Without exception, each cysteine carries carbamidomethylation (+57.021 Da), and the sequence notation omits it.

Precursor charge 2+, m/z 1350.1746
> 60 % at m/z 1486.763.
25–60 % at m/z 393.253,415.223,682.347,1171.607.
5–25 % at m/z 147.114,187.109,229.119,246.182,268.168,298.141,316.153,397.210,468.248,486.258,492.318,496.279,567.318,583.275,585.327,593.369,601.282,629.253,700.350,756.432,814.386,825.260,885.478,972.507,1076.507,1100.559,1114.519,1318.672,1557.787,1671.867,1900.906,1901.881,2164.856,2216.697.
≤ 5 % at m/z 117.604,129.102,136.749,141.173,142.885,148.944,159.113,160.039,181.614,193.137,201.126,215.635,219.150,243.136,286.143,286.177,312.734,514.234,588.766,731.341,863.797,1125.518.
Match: VSVEVADVNDNAPAFAQSEYTVFVK (prob. 99%)
Elemental formula: C121H183N29O41; Calculated monoisotopic mass: 2698.3126 Da; Precursor error: +8.2 ppm; Explained intensity: 78%; Backbone bonds with an ion: 20 of 24; Neutral mass: 2698.335 Da
Fragment assignments: y1 (147.114) | y2 (246.182) | y3 (393.253) | y4 (492.318) | y5 (593.369) | y6 (756.432) | y7 (885.478) | y8 (972.507) | y9 (1100.559) | y10 (1171.607) | y11 (1318.672) | y13 (1486.763) | y14 (1557.787) | y15 (1671.867) | y17 (1900.906) | b2 (187.109) | b3 (286.177) | b4 (415.223) | b6 (585.327) | b7 (700.350) | y1-18 (129.102) | b3-18 (268.168) | b4-18 (397.210) | b5-18 (496.279) | b6-18 (567.318) | b7-18 (682.347) | b11-17 (1125.518) | a2 (159.113) | internal-TV (201.126) | internal-VE (229.119) | internal-VAD (286.143) | internal-SVE-18 (298.141) | internal-SVE (316.153)

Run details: Origin (species): Homo sapiens. Fragmentation used: HCD.